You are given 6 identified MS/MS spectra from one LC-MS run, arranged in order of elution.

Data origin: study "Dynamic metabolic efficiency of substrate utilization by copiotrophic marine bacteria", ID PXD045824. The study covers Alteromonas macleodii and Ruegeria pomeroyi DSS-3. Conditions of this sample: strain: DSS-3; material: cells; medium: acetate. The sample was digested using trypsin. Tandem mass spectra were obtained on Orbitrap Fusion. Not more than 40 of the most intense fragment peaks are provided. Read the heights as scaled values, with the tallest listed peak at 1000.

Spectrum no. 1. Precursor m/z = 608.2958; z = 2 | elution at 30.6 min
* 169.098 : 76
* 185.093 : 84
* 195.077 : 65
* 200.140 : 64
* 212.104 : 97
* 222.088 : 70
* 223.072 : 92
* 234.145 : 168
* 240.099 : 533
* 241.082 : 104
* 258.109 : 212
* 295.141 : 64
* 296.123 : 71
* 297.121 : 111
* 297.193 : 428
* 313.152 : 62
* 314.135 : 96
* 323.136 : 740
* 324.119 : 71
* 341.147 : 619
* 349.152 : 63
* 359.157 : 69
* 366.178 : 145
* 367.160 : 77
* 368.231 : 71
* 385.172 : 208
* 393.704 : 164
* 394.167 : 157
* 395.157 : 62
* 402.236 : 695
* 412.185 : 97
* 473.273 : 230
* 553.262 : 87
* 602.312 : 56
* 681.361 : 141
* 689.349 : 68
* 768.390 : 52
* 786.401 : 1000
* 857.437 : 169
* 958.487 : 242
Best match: EQTAPSEAPAKS
Reliability: near certain, 99%
Not ruled out: nothing close
Ion assignments:
- internal AP, 169.098
- internal PS, 185.093
- internal AK, 200.140
- y2, 234.145
- b2-18, 240.099
- b2-17, 241.082
- b2, 258.109
- internal PSE-18, 296.123
- internal PAK, 297.193
- internal PSE, 314.135
- b3-18, 341.147
- b3, 359.157
- internal APAK, 368.231
- internal APSE, 385.172
- y8^2, 393.704
- y4, 402.236
- b4-18, 412.185
- y5, 473.273
- internal PSEAPA, 553.262
- y6, 602.312
- y7, 689.349
- y8-18, 768.390
- y8, 786.401
- y9, 857.437
- y10, 958.487

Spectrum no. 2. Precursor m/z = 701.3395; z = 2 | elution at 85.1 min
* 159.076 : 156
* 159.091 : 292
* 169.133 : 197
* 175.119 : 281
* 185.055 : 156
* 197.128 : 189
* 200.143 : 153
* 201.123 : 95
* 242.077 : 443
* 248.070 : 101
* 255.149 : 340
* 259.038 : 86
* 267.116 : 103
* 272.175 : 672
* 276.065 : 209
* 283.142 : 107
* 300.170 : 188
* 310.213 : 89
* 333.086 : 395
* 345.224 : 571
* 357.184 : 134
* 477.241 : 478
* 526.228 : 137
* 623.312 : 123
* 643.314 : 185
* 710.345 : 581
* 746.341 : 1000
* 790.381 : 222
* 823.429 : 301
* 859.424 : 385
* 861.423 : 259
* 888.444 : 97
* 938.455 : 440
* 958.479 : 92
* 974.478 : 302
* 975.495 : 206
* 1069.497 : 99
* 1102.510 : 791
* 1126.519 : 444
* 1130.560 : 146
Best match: WLGADLPGDGGTSR
Reliability: very likely, 90%
Not ruled out: nothing close
Ion assignments:
- imm(W), 159.091
- y1, 175.119
- a2, 272.175
- b2, 300.170
- y5, 477.241
- y8, 746.341
- y9, 859.424
- y12, 1102.510
Looks chimeric with: DC[Carbamidomethyl]GMDISYDGIR [z=2] - b2 276.065, b3 333.086, y3 345.224, y5 623.312, y6 710.345, y7 823.429, y8 938.455, y9 1069.497, y10 1126.519

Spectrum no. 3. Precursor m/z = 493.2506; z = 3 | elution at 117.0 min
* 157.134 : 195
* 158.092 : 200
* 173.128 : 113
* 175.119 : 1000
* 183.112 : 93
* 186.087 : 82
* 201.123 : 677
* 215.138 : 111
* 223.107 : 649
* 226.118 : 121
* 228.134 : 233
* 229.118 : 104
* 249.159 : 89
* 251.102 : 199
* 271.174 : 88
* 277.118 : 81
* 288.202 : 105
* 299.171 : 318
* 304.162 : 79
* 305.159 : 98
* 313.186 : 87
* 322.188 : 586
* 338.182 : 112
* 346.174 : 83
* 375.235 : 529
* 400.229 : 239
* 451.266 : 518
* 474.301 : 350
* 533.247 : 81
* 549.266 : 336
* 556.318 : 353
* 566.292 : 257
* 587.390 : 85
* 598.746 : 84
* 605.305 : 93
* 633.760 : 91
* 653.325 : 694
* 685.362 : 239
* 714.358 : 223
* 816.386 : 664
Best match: SYLNAIYSDLYR
Reliability: near certain, 99%
Not ruled out: nothing close
Ion assignments:
- y1-17, 158.092
- y1, 175.119
- internal NA, 186.087
- internal DL-28, 201.123
- a2, 223.107
- internal LN, 228.134
- internal DL, 229.118
- b2, 251.102
- internal LNA, 299.171
- y2, 338.182
- b3-18, 346.174
- y3, 451.266
- b5, 549.266
- y4, 566.292
- y5, 653.325
- y6, 816.386

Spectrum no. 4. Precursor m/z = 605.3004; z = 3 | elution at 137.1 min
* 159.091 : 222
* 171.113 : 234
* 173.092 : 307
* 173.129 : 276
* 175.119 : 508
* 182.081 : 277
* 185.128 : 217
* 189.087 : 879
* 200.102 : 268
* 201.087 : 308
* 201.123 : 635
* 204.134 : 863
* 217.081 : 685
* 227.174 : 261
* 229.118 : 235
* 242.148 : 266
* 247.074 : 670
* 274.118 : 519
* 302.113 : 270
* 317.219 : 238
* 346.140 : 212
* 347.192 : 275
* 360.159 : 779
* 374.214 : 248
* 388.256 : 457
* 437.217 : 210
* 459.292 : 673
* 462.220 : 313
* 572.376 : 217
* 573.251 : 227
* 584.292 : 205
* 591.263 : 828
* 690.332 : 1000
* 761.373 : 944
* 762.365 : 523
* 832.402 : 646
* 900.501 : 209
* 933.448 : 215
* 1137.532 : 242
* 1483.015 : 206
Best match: DTFSLLGFTAAVEDAEK
Reliability: near certain, 99%
Not ruled out: nothing close
Ion assignments:
- a2, 189.087
- b2, 217.081
- internal AAV, 242.148
- b3-18, 346.140
- y3, 347.192
- y4, 462.220
- y5-18, 573.251
- y5, 591.263
- y6, 690.332
- y7, 761.373
- y8, 832.402
- y9, 933.448
- y11, 1137.532
Looks chimeric with: MDLIAQLEAEQIAALGK [z=3] - y2 204.134, b2 247.074, y3 317.219, b3 360.159, y4 388.256, y5 459.292, y6 572.376

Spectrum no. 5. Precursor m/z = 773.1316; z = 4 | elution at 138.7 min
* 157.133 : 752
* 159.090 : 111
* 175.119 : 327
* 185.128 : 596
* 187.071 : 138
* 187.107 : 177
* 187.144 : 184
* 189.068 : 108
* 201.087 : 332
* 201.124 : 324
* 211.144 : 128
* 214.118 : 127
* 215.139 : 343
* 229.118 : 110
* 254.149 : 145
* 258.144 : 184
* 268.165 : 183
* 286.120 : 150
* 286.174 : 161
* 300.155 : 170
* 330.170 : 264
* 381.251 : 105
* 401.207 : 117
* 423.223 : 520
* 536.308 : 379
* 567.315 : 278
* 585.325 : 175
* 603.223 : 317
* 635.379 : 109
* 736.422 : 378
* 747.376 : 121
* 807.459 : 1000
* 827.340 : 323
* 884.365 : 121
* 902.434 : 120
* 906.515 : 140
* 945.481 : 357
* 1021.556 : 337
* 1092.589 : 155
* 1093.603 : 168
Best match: ALTLDAIAAANSGHSGMPMGMADVATVLFEK
Reliability: very likely, 90%
Not ruled out: nothing close
Ion assignments:
- a2, 157.133
- b2, 185.128
- internal DA, 187.071
- internal LT-28, 187.144
- internal GM, 189.068
- internal TV, 201.124
- internal AAA, 214.118
- internal LT, 215.139
- internal LD, 229.118
- y2-18, 258.144
- b3-18, 268.165
- internal GMP, 286.120
- b3, 286.174
- internal LDA, 300.155
- b4-18, 381.251
- y3, 423.223
- y4, 536.308
- b6-18, 567.315
- b6, 585.325
- internal PMGMAD, 603.223
- y5, 635.379
- y6, 736.422
- y7, 807.459
- y8, 906.515
- y9, 1021.556
- y10, 1092.589

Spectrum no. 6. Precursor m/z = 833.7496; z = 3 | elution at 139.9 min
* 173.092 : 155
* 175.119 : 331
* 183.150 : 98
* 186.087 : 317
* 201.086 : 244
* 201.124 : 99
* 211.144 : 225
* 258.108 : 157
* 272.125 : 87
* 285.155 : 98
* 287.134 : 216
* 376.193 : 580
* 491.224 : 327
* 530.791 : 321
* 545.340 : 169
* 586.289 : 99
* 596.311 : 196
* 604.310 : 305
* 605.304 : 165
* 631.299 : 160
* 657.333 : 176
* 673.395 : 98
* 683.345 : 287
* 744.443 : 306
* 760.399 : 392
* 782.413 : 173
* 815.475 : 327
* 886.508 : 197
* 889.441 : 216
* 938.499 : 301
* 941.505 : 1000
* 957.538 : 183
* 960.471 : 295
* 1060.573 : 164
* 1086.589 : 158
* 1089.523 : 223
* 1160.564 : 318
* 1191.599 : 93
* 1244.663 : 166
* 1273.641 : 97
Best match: RGDGGTIDGFLNGVAMGVVPYFTR
Reliability: very likely, 90%
Not ruled out: nothing close
Ion assignments:
- y1, 175.119
- y4, 586.289
- b7, 657.333
- y5, 683.345
- y6, 782.413
- y8, 938.499
- b11, 1089.523